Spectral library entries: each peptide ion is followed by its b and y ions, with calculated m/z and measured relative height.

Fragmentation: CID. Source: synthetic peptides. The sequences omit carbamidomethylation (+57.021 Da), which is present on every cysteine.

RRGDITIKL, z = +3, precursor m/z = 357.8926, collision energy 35
132.102 10 y1
157.108 1 b2^2
185.619 1 b3^2
187.144 1 y3^2
237.668 1 y4^2
243.133 40 b4^2
260.197 5 y2
294.210 1 y5^2
299.675 1 b5^2
313.210 2 b2
350.198 13 b6^2
373.281 1 y3
380.234 1 y7^2
406.741 59 b7^2
458.285 1 y8^2
470.788 100 b8^2
474.329 2 y4
485.258 2 b4
587.413 6 y5
598.342 1 b5
699.390 1 b6
702.440 1 y6
759.461 1 y7
812.474 1 b7

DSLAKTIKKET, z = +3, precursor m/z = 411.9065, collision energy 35
120.066 1 y1
189.105 1 y3^2
203.066 7 b2
249.108 1 y2
253.153 3 y4^2
258.145 1 b5^2
308.669 1 b6^2
309.695 2 y5^2
316.150 1 b3
360.219 5 y6^2
365.211 1 b7^2
377.203 4 y3
387.187 8 b4
424.266 8 y7^2
459.785 48 y8^2
493.306 4 b9^2
505.298 6 y4
515.282 2 b5
516.327 100 y9^2
557.827 15 b10^2
559.843 23 y10^2
616.330 2 b6
618.382 2 y5
719.430 3 y6
729.414 1 b7
847.525 1 y7
857.509 1 b8
918.562 1 y8
985.604 1 b9

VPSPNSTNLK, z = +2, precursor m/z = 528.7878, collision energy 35
197.128 4 b2
260.197 1 y2
284.160 4 b3
338.685 1 y6^2
374.240 1 y3
381.213 1 b4
387.211 12 y7^2
430.727 19 y8^2
475.287 5 y4
479.254 100 y9^2
495.256 1 b5
562.320 6 y5
582.288 1 b6
676.362 4 y6
683.336 1 b7
773.415 33 y7
797.379 2 b8
860.447 30 y8
910.463 3 b9
957.500 5 y9

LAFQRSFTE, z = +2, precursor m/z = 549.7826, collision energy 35
185.128 10 b2
249.108 42 y2
332.197 7 b3
352.198 1 b6^2
384.188 1 y6^2
396.177 5 y3
425.732 1 b7^2
457.722 100 y7^2
460.255 7 b4
476.256 29 b8^2
483.209 9 y4
493.241 7 y8^2
616.357 21 b5
639.310 22 y5
703.389 12 b6
767.368 28 y6
850.457 76 b7
914.437 54 y7
951.505 36 b8
985.474 7 y8

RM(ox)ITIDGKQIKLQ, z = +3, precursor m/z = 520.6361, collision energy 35
147.076 2 y1
209.118 1 b3^2
251.173 2 y4^2
259.641 2 b4^2
260.160 9 y2
304.144 1 b2
315.203 3 y5^2
316.183 1 b5^2
379.250 4 y6^2
388.255 8 y3
402.208 2 b7^2
407.761 100 y7^2
417.228 4 b3
465.274 42 y8^2
466.255 13 b8^2
501.340 25 y4
518.276 1 b4
521.816 1 y9^2
530.284 4 b9^2
572.340 1 y10^2
586.826 7 b10^2
629.398 26 y5
631.360 26 b5
650.874 27 b11^2
702.400 2 y12^2
707.416 40 b12^2
746.387 63 b6
757.493 2 y6
803.408 8 b7
814.515 2 y7
929.541 6 y8
931.503 5 b8
1042.625 1 y9
1059.562 1 b9
1172.646 1 b10
1256.757 1 y11

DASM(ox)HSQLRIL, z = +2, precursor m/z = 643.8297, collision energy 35
187.071 4 b2
245.186 3 y2
274.103 3 b3
323.118 1 b6^2
365.235 4 y6^2
387.148 2 b7^2
401.287 26 y3
421.139 2 b4
433.764 17 y7^2
507.282 17 y8^2
514.371 31 y4
521.740 72 b9^2
550.798 44 y9^2
558.198 25 b5
578.282 100 b10^2
586.316 93 y10^2
645.230 1 b6
729.462 51 y6
773.288 11 b7
866.521 39 y7
886.372 15 b8
1013.556 3 y8
1042.474 4 b9
1100.588 2 y9
1155.557 1 b10

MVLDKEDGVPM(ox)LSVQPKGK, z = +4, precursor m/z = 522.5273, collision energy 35
147.113 1 y1
186.452 1 y5^3
204.134 5 y2
215.145 2 y4^2
219.475 1 y6^3
231.116 17 b2
248.485 1 y7^3
279.174 1 y5^2
286.180 1 y8^3
294.165 1 b5^2
328.708 1 y6^2
332.229 3 y3
335.192 1 y9^3
344.200 6 b3
367.543 78 y10^3
372.224 4 y7^2
400.565 2 y11^3
416.199 2 b7^2
419.573 3 y12^3
428.766 5 y8^2
429.282 13 y4
444.710 5 b8^2
459.227 2 b4
494.244 28 b9^2
502.284 8 y9^2
542.771 2 b10^2
550.810 100 y10^2
557.341 4 y5
581.970 13 y16^3
587.322 3 b5
600.344 2 y11^2
616.289 2 b11^2
628.658 6 b17^3
628.855 6 y12^2
647.666 2 b18^3
652.687 68 y18^3
656.409 3 y6
686.369 2 y13^2
716.347 4 b13^2
716.365 4 b6
743.441 20 y7
750.890 1 y14^2
765.881 1 b14^2
831.392 2 b7
856.525 4 y8
872.451 2 y16^2
878.436 1 b16^2
888.413 7 b8
928.993 1 y17^2
942.484 1 b17^2
987.482 17 b9
1003.560 1 y9
1100.613 1 y10

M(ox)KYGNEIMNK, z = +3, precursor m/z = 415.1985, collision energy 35
131.081 1 y2^2
147.113 2 y1
196.602 1 y3^2
248.615 1 b4^2
253.144 9 y4^2
261.156 8 y2
276.138 2 b2
305.636 3 b5^2
317.665 2 y5^2
370.158 29 b6^2
374.687 2 y6^2
392.196 100 y3
426.700 13 b7^2
439.201 1 b3
484.729 6 y8^2
496.222 4 b4
505.280 32 y4
548.776 8 y9^2
549.241 8 b9^2
610.265 3 b5
634.323 6 y5
739.308 19 b6
748.366 1 y6
805.387 1 y7
852.392 1 b7

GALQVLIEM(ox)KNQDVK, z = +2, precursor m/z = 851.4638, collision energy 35
242.150 5 b3
246.181 15 y2
361.208 15 y3
370.208 15 b4
439.724 1 y7^2
469.277 27 b5
489.267 8 y4
550.313 5 b10^2
582.361 45 b6
603.310 54 y5
607.334 9 b11^2
617.329 4 y10^2
666.863 14 y11^2
671.363 16 b12^2
695.445 29 b7
728.877 30 b13^2
730.893 17 y12^2
731.405 60 y6
778.411 38 b14^2
787.435 53 y13^2
822.953 21 y14^2
824.488 43 b8
878.440 40 y7
971.523 20 b9
1007.483 82 y8
1099.618 29 b10
1120.567 86 y9
1213.661 11 b11
1233.651 83 y10
1332.719 31 y11
1341.719 16 b12
1456.746 100 b13
1460.778 3 y12
1555.815 24 b14
1573.862 5 y13

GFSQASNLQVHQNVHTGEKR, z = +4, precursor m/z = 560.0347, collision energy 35
163.764 1 y4^3
175.119 1 y1
205.097 5 b2
243.133 1 y6^3
245.143 1 y4^2
276.156 1 y7^3
292.129 3 b3
295.666 1 y5^2
303.214 2 y2
314.170 1 y8^3
364.196 1 y6^2
413.730 1 y7^2
420.188 1 b4
432.257 1 y3
435.565 1 y11^3
478.252 3 y12^3
489.278 1 y4
491.225 5 b5
515.946 4 y13^3
549.938 1 b15^3
553.961 4 y14^3
578.257 1 b6
582.971 47 y15^3
585.289 1 b11^2
590.326 1 y5
602.627 1 b17^3
603.310 1 y10^2
606.650 66 y16^3
645.642 1 b18^3
649.318 21 b12^2
649.337 21 y17^3
652.845 2 y11^2
678.347 100 y18^3
688.340 1 b19^3
692.300 1 b7
706.339 1 b13^2
716.874 1 y12^2
727.370 1 y19^3
727.385 1 y6
773.416 1 y13^2
805.384 1 b8
824.403 1 b15^2
826.453 1 y7
830.437 1 y14^2
873.953 1 y15^2
903.438 1 b17^2
909.472 1 y16^2
933.442 1 b9
973.501 1 y17^2
1032.006 1 b19^2

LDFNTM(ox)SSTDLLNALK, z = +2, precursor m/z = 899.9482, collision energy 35
260.197 4 y2
331.234 8 y3
376.187 4 b3
444.263 1 y8^2
445.277 35 y4
490.230 7 b4
531.295 1 y10^2
558.361 27 y5
591.277 9 b5
604.813 1 y11^2
655.337 5 y12^2
671.445 23 y6
712.359 5 y13^2
738.313 17 b6
785.893 47 y14^2
786.472 36 y7
825.345 10 b7
887.520 28 y8
912.377 1 b8
974.552 43 y9
1013.424 4 b9
1061.584 100 y10
1128.451 12 b10
1208.619 54 y11
1241.535 13 b11
1309.667 38 y12
1354.620 20 b12
1423.710 16 y13
1468.662 8 b13
1539.700 10 b14
1570.778 1 y14
1652.784 12 b15
1685.805 1 y15

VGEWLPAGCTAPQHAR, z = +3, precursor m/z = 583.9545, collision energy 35
175.119 1 y1
246.156 3 y2
256.140 1 y4^2
286.140 14 b3
304.667 3 y5^2
340.185 1 y6^2
383.215 9 y3
470.725 5 y8^2
472.219 19 b4
499.235 35 y9^2
511.274 3 y4
534.754 14 y10^2
583.280 1 y11^2
585.303 1 b5
608.326 47 y5
639.822 82 y12^2
679.363 13 y6
682.356 2 b6
732.862 100 y13^2
753.393 4 b7
780.411 14 y7
788.372 4 b15^2
797.383 20 y14^2
810.414 4 b8
825.894 46 y15^2
940.442 3 y8
970.445 1 b9
997.463 8 y9
1068.500 2 y10
1071.493 1 b10
1142.530 1 b11
1165.553 1 y11